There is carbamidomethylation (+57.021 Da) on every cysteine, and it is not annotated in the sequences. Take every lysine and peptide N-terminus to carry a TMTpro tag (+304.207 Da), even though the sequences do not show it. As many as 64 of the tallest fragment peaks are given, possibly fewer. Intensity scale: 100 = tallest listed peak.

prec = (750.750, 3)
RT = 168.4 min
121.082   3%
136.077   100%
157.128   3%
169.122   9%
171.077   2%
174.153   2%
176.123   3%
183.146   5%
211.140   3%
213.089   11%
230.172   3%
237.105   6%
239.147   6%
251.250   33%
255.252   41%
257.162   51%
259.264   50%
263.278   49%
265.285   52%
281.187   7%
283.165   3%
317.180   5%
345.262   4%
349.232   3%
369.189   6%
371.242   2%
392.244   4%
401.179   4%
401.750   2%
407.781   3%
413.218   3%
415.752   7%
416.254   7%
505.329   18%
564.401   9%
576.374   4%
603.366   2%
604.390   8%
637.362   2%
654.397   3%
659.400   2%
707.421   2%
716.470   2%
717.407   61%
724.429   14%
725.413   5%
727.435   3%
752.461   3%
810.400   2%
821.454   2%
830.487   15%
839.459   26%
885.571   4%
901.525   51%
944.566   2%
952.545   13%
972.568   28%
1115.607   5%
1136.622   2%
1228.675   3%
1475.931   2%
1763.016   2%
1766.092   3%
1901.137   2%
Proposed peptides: {"SIPDLAAYYIDCIK": "99%"}
Formula: C91[13C]14H166N18[15N]4O29S | Calculated monoisotopic mass: 2249.2263 Da | Share of listed intensity explained: 44% | From protein: Fatty acid synthase (Fasn, G3GXD7) | Precursor neutral mass: 2249.228 Da | Peptide ends: one end was not made by the enzyme | Order not shown by the fragments: P3-D4, I13-K14
Peak assignments: y2 564.401, y3 724.429, y4 839.459, y5 952.545, y6 1115.607, b1 392.244, b2 505.329, b4 717.407, b5 830.487, b6 901.525, b7 972.568, y4-18 821.454, a7 944.566, imm. Y 136.077

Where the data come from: The sample was taken from Cricetulus griseus. Recorded for this sample: run type: fraction series; strain: CHO-K1 GS; material: cells; extract: tryptic peptides, high pH reversed-phase fraction; fraction: fraction 4. Proteolysis: trypsin. Instrument used: timsTOF Pro.